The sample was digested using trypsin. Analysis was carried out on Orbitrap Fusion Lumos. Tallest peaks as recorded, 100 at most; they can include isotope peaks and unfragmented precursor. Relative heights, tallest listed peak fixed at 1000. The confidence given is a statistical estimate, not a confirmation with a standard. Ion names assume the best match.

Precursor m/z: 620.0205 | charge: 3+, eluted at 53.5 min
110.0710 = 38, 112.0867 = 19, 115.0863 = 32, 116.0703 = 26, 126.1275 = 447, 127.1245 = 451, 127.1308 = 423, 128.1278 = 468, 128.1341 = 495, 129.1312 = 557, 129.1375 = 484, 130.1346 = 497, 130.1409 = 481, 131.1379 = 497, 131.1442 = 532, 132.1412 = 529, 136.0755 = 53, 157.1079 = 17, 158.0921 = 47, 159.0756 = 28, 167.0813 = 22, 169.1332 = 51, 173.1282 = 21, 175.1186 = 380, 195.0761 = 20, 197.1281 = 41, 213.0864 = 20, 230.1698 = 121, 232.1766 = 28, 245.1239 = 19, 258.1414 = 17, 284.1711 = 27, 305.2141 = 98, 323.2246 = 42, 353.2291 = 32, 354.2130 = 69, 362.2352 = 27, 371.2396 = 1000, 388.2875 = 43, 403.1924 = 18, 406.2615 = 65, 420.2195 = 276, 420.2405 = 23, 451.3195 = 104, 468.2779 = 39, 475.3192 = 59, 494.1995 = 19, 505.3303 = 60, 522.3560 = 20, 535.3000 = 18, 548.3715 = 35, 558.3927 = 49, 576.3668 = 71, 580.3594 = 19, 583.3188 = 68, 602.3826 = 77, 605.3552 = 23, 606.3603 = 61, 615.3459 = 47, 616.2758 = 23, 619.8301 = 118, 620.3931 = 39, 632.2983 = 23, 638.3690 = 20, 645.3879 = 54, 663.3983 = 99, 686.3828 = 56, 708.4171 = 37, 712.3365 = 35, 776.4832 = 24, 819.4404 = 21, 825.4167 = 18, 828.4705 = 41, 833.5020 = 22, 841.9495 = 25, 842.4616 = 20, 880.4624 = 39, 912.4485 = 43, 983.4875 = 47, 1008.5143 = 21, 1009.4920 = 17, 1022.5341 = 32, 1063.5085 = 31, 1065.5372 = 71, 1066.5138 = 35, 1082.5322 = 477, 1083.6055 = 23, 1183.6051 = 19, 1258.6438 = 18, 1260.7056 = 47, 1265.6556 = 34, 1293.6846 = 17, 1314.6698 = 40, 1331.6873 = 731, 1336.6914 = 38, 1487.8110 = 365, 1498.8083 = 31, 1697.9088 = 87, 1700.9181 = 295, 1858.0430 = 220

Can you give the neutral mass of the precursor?
Subtract 1.00728 from the m/z and multiply the result by 3: 1857.040 Da.

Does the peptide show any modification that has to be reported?
Yes. The peptide carries the following: a TMTpro tag on the N-terminus.

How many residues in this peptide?
Length: 15 residues.

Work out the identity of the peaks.
175.1186 = y1+ | 371.2396 = y3+ | 583.3188 = y5+ | 406.2615 = b1+ | 505.3303 = b2+ | 576.3668 = b3+ | 663.3983 = b4+ | 776.4832 = b5+ | 833.5020 = b6+ | 638.3690 = b10++ | 1487.8110 = b12+ | 842.4616 = b14++ | 157.1079 = y1-H2O+ | 158.0921 = y1-NH3+ | 353.2291 = y3-H2O+ | 354.2130 = y3-NH3+ | 880.4624 = y8-NH3+ | 1008.5143 = y9-NH3+ | 1065.5372 = y10-NH3+ | 1265.6556 = y12-NH3+ | 1336.6914 = y13-NH3+ | 645.3879 = b4-H2O+ | 548.3715 = a3+ | 1858.0430 = prec+ | 112.0867 = imm. R-NH3 | 305.2141 = tag ion | 126.1275 = tag reporter | 127.1245 = tag reporter | 127.1308 = tag reporter | 128.1278 = tag reporter | 128.1341 = tag reporter | 129.1312 = tag reporter | 129.1375 = tag reporter | 130.1346 = tag reporter | 130.1409 = tag reporter | 131.1379 = tag reporter | 131.1442 = tag reporter | 132.1412 = tag reporter

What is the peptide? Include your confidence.
[TMTpro]-TVASLGQGTRPDPVR
Estimated confidence: 0.99

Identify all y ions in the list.
y1, y3 and y5.

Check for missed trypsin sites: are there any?
No site was missed.

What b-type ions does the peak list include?
b1, b2, b3, b4, b5, b6, b10, b12 and b14.